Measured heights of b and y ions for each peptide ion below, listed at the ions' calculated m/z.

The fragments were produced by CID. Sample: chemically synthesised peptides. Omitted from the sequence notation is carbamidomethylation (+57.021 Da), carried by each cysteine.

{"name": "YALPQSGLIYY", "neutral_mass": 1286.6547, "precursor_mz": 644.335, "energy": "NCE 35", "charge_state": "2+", "mz": [182.08, 235.11, 345.14, 348.19, 445.24, 458.23, 571.31, 573.30, 628.33, 660.34, 715.37, 717.36, 830.44, 843.42, 940.48, 943.52, 1053.56, 1106.59, 1124.60], "intensity": [2, 29, 1, 35, 3, 6, 1, 1, 1, 1, 1, 1, 8, 2, 100, 2, 11, 23, 1], "ion": ["y(1)", "b(2)", "y(2)", "b(3)", "b(4)", "y(3)", "y(4)", "b(5)", "y(5)", "b(6)", "y(6)", "b(7)", "b(8)", "y(7)", "y(8)", "b(9)", "y(9)", "b(10)", "y(10)"]}

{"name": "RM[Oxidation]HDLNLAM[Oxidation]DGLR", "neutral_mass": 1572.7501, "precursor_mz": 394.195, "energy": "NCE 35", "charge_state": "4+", "mz": [173.12, 175.12, 221.10, 230.63, 278.62, 288.20, 299.49, 304.14, 304.15, 323.16, 335.16, 339.67, 345.22, 372.18, 392.18, 410.52, 424.21, 429.53, 441.20, 448.72, 453.23, 460.25, 467.22, 473.22, 484.24, 509.77, 556.23, 557.76, 567.28, 607.29, 615.27, 643.78, 669.31, 678.32, 700.33, 709.33, 783.36, 791.41], "intensity": [1, 1, 1, 2, 2, 4, 3, 25, 25, 42, 2, 2, 10, 59, 1, 7, 1, 5, 1, 100, 1, 35, 1, 1, 58, 1, 1, 4, 1, 36, 1, 1, 1, 1, 1, 1, 1, 1], "ion": ["y(3) 2+", "y(1)", "b(3) 2+", "y(4) 2+", "b(4) 2+", "y(2)", "b(7) 3+", "b(2)", "y(5) 2+", "b(8) 3+", "b(5) 2+", "y(6) 2+", "y(3)", "b(9) 3+", "b(6) 2+", "b(10) 3+", "y(11) 3+", "b(11) 3+", "b(3)", "b(7) 2+", "y(8) 2+", "y(4)", "b(12) 3+", "y(12) 3+", "b(8) 2+", "y(9) 2+", "b(4)", "b(9) 2+", "y(10) 2+", "y(5)", "b(10) 2+", "b(11) 2+", "b(5)", "y(6)", "b(12) 2+", "y(12) 2+", "b(6)", "y(7)"]}

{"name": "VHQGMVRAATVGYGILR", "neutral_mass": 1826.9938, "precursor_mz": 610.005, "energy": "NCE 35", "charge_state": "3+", "mz": [175.12, 183.10, 201.15, 237.13, 277.13, 288.20, 311.19, 365.19, 389.23, 401.29, 404.72, 422.21, 440.23, 458.31, 475.28, 475.75, 526.28, 553.26, 575.81, 588.85, 604.32, 621.37, 638.38, 652.32, 678.39, 685.85, 703.90, 714.36, 732.41, 777.46, 796.44, 808.42, 827.45, 864.97, 878.51, 879.46, 949.55, 950.50, 1020.58, 1051.55, 1150.61, 1176.68, 1207.64], "intensity": [1, 1, 1, 16, 1, 1, 1, 7, 1, 1, 1, 1, 1, 2, 1, 4, 3, 2, 5, 3, 11, 2, 2, 1, 6, 2, 2, 2, 34, 2, 100, 1, 1, 1, 2, 1, 1, 1, 1, 1, 1, 1, 1], "ion": ["y(1)", "b(3) 2+", "y(3) 2+", "b(2)", "b(5) 2+", "y(2)", "y(5) 2+", "b(3)", "y(7) 2+", "y(3)", "b(7) 2+", "b(4)", "b(8) 2+", "y(4)", "y(9) 2+", "b(9) 2+", "b(10) 2+", "b(5)", "b(11) 2+", "y(11) 2+", "b(12) 2+", "y(5)", "y(12) 2+", "b(6)", "y(6)", "b(13) 2+", "y(13) 2+", "b(14) 2+", "y(14) 2+", "y(7)", "y(15) 2+", "b(7)", "b(16) 2+", "y(16) 2+", "y(8)", "b(8)", "y(9)", "b(9)", "y(10)", "b(10)", "b(11)", "y(11)", "b(12)"]}

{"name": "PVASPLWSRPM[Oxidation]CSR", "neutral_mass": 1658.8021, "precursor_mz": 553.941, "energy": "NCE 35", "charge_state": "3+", "mz": [175.12, 197.13, 262.15, 268.17, 285.11, 333.64, 355.20, 422.18, 452.25, 455.21, 497.78, 548.24, 565.33, 569.22, 604.79, 653.31, 666.27, 696.83, 732.35, 743.35, 751.41, 781.88, 822.37, 838.45, 909.40, 994.55, 1238.64, 1305.62], "intensity": [1, 5, 1, 3, 1, 1, 3, 1, 1, 1, 1, 10, 1, 1, 1, 20, 1, 16, 100, 1, 1, 14, 1, 1, 1, 1, 1, 1], "ion": ["y(1)", "b(2)", "y(2)", "b(3)", "y(4) 2+", "y(5) 2+", "b(4)", "y(3)", "b(5)", "y(7) 2+", "b(9) 2+", "y(8) 2+", "b(6)", "y(4)", "y(9) 2+", "y(10) 2+", "y(5)", "y(11) 2+", "y(12) 2+", "b(13) 2+", "b(7)", "y(13) 2+", "y(6)", "b(8)", "y(7)", "b(9)", "b(11)", "y(10)"]}